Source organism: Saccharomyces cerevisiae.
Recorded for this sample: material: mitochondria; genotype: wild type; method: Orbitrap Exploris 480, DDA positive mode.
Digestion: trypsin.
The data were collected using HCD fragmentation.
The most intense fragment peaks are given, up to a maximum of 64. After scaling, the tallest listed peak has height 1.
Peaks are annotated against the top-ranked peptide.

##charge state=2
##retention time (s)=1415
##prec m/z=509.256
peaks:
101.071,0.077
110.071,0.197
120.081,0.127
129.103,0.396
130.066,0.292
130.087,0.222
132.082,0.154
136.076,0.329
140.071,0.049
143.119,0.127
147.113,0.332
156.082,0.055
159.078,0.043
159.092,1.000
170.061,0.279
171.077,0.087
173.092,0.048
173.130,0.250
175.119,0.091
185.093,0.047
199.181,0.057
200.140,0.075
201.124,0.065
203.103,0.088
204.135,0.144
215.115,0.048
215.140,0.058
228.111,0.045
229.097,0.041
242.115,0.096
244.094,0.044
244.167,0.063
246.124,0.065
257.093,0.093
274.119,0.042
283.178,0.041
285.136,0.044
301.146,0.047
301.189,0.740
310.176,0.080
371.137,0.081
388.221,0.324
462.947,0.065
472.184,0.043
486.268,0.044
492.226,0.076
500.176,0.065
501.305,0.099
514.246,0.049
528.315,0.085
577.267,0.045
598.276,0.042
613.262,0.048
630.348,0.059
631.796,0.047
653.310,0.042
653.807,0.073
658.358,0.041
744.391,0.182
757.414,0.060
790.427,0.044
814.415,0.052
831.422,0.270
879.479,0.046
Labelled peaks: [(159.092, "imm W"), (301.189, "y_3"), (129.103, "y_1-H2O"), (147.113, "y_1"), (388.221, "y_4"), (831.422, "y_8"), (173.130, "int. LS-CO"), (130.087, "y_1-NH3"), (744.391, "y_7"), (204.135, "y_2"), (501.305, "y_5"), (242.115, "int. SPG"), (371.137, "b_3-NH3"), (201.124, "int. LS"), (500.176, "b_4-NH3"), (246.124, "a_2"), (630.348, "y_6"), (613.262, "b_5-NH3"), (185.093, "int. SP"), (244.094, "int. NE"), (274.119, "b_2"), (283.178, "y_3-H2O")]
Matches:
1. WSNELSPGK | high, 99%
Calculated monoisotopic mass: 1016.4927 Da
Explained intensity: 57%
Backbone bonds with an ion: 8 of 8
From protein: Sorting assembly machinery 50 kDa subunit (SAM50, P53969)
Position in protein: 301-309
Protein's organism: Saccharomyces cerevisiae
Neutral mass: 1016.497 Da